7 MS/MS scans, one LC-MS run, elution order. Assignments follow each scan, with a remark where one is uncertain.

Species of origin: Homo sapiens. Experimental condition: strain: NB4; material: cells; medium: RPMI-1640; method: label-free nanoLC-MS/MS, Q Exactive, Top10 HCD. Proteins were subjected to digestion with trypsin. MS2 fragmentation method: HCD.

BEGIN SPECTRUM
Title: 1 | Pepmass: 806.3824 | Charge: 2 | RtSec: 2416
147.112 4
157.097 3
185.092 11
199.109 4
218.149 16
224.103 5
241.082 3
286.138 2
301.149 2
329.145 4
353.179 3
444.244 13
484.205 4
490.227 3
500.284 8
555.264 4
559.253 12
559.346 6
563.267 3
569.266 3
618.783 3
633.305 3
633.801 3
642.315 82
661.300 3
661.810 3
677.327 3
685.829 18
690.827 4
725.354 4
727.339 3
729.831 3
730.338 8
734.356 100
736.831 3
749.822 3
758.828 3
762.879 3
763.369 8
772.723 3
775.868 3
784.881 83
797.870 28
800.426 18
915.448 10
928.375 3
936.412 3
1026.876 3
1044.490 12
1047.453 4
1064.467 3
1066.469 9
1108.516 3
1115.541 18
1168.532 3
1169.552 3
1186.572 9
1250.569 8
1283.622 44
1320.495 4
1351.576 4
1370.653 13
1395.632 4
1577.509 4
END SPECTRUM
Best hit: [Carbamyl]-TPSPAAEDAREPEAK
Match probability: 99%
What each peak is:
mz,ion
147.112,y1
218.149,y2
444.244,y4
800.426,y7
915.448,y8
1044.490,y9
1115.541,y10
1186.572,y11
1283.622,y12
642.315,y12^2
1370.653,y13
685.829,y13^2
734.356,y14^2
329.145,b3
1168.532,b11
1169.552,y11-NH3
633.305,y12-H2O^2
633.801,y12-NH3^2
725.354,y14-H2O^2
224.103,b2-H2O
301.149,a3
797.870,parent-NH3^2
157.097,internal-PS-CO
185.092,internal-PS
353.179,internal-PSPA
484.205,internal-PAAED

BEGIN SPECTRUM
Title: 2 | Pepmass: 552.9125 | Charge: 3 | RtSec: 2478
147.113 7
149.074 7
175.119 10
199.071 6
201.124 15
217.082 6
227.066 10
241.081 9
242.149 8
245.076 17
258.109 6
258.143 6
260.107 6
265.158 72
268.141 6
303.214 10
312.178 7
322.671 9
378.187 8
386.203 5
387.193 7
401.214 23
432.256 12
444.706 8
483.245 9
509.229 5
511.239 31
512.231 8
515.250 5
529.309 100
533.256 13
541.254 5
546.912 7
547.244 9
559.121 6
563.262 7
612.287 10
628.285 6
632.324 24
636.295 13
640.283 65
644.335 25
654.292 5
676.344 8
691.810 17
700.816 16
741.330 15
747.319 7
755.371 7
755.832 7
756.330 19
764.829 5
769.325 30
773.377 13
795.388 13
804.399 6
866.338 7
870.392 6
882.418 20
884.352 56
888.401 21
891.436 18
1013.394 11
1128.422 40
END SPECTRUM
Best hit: [Gln->pyro-Glu]-QRGWEEDEDPERK
Match probability: 99%
What each peak is:
mz,ion
147.113,y1
303.214,y2
432.256,y3
529.309,y4
265.158,y4^2
644.335,y5
322.671,y5^2
773.377,y6
387.193,y6^2
888.401,y7
444.706,y7^2
509.229,y8^2
268.141,b2
511.239,b4
640.283,b5
769.325,b6
884.352,b7
1013.394,b8
1128.422,b9
755.371,y6-H2O
378.187,y6-H2O^2
870.392,y7-H2O
764.829,y12-NH3^2
866.338,b7-H2O
483.245,a4
612.287,a5
741.330,a6
546.912,parent-H2O^3
217.082,internal-ED-CO
227.066,internal-ED-H2O
245.076,internal-ED
547.244,parent-H2O^3 iso1
Probable co-eluting peptide: LQETSSQSYVEEQK (3+), giving b2 242.149, y4 533.256, y5 632.324, y6 795.388, y7 882.418

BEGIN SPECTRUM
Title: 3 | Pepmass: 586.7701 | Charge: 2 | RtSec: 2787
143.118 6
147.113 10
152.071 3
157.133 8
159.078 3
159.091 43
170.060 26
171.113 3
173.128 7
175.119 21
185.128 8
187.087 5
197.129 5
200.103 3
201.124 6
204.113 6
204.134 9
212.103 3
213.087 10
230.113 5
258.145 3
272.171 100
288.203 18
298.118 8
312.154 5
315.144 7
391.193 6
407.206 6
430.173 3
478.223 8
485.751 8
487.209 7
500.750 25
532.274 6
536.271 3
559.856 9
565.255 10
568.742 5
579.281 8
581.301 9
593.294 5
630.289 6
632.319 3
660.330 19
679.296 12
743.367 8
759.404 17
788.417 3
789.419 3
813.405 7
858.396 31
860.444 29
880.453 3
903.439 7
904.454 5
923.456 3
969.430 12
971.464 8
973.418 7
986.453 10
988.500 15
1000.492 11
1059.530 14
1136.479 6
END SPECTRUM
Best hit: WQDIQ[Deamidated]NDPR
Match probability: 55%
Other possibilities: WQDIQN[Deamidated]DPR, 45%
These differ only in where the modification sits.
What each peak is for the first candidate:
mz,ion
175.119,y1
272.171,y2
630.289,y5
743.367,y6
858.396,y7
986.453,y8
315.144,b2
430.173,b3
969.430,y8-NH3
298.118,b2-NH3
159.091,immonium W

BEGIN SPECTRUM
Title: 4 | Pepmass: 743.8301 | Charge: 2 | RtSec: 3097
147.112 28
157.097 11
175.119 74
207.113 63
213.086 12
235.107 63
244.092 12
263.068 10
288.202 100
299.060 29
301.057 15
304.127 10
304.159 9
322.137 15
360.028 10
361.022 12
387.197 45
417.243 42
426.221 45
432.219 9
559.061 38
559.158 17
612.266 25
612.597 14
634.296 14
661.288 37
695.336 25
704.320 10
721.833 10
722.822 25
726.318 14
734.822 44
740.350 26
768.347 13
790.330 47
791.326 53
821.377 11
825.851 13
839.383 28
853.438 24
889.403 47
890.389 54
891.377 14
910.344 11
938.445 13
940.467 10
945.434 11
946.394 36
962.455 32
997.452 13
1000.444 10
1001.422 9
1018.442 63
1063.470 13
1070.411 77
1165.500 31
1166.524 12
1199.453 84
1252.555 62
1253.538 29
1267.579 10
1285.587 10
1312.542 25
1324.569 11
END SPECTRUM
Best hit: YASFQ[Deamidated]VENDQER
Match probability: 90%
What each peak is:
mz,ion
175.119,y1
304.159,y2
432.219,y3
661.288,y5
790.330,y6
889.403,y7
1018.442,y8
1165.500,y9
1252.555,y10
235.107,b2
322.137,b3
1312.542,b11
1000.444,y8-H2O
1001.422,y8-NH3
304.127,b3-H2O
207.113,a2
734.822,parent-H2O^2

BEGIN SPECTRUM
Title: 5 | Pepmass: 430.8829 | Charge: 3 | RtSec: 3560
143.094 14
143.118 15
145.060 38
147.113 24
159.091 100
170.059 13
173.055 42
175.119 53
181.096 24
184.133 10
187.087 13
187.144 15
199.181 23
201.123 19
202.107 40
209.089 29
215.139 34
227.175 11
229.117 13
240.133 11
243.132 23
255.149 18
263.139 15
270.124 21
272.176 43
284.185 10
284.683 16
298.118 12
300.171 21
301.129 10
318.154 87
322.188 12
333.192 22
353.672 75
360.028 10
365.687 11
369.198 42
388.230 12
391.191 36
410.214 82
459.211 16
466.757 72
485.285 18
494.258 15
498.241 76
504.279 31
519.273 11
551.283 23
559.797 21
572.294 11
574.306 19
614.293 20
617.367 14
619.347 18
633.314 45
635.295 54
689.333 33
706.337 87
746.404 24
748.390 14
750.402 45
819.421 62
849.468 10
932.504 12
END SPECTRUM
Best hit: [Carbamyl]-EWLLAHEGHR
Match probability: 99%
What each peak is:
mz,ion
175.119,y1
369.198,y3
498.241,y4
635.295,y5
318.154,y5^2
706.337,y6
353.672,y6^2
819.421,y7
410.214,y7^2
932.504,y8
466.757,y8^2
559.797,y9^2
173.055,b1
551.283,y9-NH3^2
145.060,a1
199.181,internal-LL-CO
227.175,internal-LL
272.176,internal-WL-CO
300.171,internal-WL
322.188,internal-LAH
159.091,immonium W

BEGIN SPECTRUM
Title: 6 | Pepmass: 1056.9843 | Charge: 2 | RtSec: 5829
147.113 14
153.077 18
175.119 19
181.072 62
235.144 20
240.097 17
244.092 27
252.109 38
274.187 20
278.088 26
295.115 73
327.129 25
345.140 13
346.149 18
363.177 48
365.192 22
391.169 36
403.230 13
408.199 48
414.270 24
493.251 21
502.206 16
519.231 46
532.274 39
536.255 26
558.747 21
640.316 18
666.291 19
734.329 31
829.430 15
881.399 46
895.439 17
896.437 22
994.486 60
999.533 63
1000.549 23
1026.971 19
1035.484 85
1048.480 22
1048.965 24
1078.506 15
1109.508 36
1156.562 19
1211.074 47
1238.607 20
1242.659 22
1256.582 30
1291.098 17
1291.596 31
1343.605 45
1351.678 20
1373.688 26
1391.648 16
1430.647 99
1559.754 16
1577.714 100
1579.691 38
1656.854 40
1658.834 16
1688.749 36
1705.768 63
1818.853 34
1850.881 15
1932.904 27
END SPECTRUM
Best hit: [Carbamyl]-HNIQFSSFDIFSDEEVR
Match probability: 99%
What each peak is:
mz,ion
175.119,y1
274.187,y2
403.230,y3
532.274,y4
734.329,y6
881.399,y7
994.486,y8
1109.508,y9
1256.582,y10
1343.605,y11
1430.647,y12
1577.714,y13
1705.768,y14
1818.853,y15
1932.904,y16
181.072,b1
295.115,b2
408.199,b3
536.255,b4
1688.749,y14-NH3
278.088,b2-NH3
391.169,b3-NH3
519.231,b4-NH3
666.291,b5-NH3
153.077,a1
1048.480,parent-NH3^2

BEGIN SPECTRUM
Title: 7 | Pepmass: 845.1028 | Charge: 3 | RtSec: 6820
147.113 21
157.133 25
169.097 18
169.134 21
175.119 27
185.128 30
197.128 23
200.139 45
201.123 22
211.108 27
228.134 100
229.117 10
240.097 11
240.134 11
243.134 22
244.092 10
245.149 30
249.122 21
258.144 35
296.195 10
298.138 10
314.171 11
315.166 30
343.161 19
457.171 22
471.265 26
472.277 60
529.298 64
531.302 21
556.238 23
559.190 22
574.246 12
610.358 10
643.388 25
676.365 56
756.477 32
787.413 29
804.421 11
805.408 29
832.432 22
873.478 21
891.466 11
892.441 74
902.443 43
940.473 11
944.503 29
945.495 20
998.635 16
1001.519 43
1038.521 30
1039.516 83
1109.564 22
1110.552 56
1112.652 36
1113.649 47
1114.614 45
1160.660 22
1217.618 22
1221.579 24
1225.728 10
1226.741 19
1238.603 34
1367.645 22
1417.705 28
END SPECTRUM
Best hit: NLSPVVSNELLEQAFSQ[Deamidated]FGPVEK
Match probability: 99%
What each peak is:
mz,ion
147.113,y1
472.277,y4
529.298,y5
676.365,y6
805.408,y7
892.441,y8
1039.516,y9
1110.552,y10
1238.603,y11
1367.645,y12
228.134,b2
315.166,b3
610.358,b6
940.473,b9
258.144,y2-H2O
1221.579,y11-NH3
211.108,b2-NH3
298.138,b3-NH3
200.139,a2
169.134,internal-PV-CO
197.128,internal-PV
201.123,internal-LS
229.117,internal-VE
243.134,internal-EL
244.092,internal-NE
296.195,internal-PVV